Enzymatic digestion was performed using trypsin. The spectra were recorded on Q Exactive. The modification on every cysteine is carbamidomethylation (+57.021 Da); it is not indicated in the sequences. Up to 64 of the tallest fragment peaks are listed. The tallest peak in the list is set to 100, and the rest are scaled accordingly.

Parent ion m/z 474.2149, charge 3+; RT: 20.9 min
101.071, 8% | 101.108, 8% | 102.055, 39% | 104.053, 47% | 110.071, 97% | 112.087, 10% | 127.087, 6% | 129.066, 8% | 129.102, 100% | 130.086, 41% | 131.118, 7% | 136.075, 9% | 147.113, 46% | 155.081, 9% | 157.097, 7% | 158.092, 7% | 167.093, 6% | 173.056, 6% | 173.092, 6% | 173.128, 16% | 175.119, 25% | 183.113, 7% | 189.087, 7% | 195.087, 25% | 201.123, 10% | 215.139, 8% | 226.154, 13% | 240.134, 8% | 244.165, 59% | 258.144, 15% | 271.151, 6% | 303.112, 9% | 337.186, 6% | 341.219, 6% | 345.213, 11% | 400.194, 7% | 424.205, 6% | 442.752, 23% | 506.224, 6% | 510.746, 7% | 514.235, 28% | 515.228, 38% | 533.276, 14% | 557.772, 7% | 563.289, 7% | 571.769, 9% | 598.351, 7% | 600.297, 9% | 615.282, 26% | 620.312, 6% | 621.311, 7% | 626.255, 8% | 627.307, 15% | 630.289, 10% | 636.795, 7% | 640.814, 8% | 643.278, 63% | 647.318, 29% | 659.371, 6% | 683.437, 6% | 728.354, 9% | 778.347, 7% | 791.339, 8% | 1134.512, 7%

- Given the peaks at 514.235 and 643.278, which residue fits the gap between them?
  Subtraction gives 129.043, which matches the residue mass of glutamate (E) (129.043).

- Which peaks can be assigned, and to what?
  147.113 is y1 +K | 244.165 is y2 +P | 345.213 is y3 +T | 533.276 is y5 +GM | 647.318 is y6 +N | 271.151 is b2 +NR | 400.194 is b3 +E | 514.235 is b4 +N | 643.278 is b5 +E | 129.102 is y1-18 | 130.086 is y1-17 | 226.154 is y2-18 | 630.289 is y6-17 | 626.255 is b5-17 | 615.282 is a5 | 303.112 is internal-MNG | 101.108 is Imm-K | 102.055 is Imm-E | 104.053 is Imm-M | 112.087 is Imm-R-17

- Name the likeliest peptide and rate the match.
  NRENEMNGMTPK (high, 99%)

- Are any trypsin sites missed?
  Count: 1. Location: after R2.